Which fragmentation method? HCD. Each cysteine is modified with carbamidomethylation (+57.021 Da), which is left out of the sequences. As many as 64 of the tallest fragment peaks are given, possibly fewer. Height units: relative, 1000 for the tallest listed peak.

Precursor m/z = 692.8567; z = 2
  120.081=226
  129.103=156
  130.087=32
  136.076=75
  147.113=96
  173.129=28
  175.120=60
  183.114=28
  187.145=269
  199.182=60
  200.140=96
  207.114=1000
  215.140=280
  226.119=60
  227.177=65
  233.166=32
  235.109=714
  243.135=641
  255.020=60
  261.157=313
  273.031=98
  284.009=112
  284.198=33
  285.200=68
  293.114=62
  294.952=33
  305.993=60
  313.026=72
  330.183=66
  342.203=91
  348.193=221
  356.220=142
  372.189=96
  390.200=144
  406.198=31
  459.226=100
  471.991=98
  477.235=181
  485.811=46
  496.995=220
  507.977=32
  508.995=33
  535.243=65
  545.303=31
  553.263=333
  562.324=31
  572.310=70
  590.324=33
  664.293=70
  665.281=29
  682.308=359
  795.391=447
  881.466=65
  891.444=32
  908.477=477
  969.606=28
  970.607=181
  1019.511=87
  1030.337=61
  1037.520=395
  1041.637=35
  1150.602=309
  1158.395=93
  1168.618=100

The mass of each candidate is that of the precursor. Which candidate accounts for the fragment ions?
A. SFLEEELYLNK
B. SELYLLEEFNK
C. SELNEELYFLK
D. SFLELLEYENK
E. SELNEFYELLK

Answer D: SFLELLEYENK.

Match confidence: 0.99
Assigned peaks: 207.114 a2, 235.109 b2, 243.135 LE internal, 908.477 y7, 795.391 y6, 1037.520 y8, 682.308 y5, 553.263 y4, 261.157 y2, 1150.602 y9, 215.140 LE-CO internal, 120.081 imm(F), 348.193 b3, 477.235 b4, 129.103 y1-H2O, 390.200 y3, 356.220 LEL internal, 459.226 b4-H2O, 147.113 y1, 372.189 y3-H2O, 1019.511 y8-H2O, 136.076 imm(Y), 664.293 y5-H2O, 572.310 b5-H2O, 330.183 b3-H2O, 535.243 LEYE internal, 227.177 LL internal, 293.114 EY internal, 199.182 LL-CO internal, 590.324 b5, 130.087 y1-NH3, 891.444 y7-NH3, 562.324 a5, 406.198 LEY internal, 665.281 y5-NH3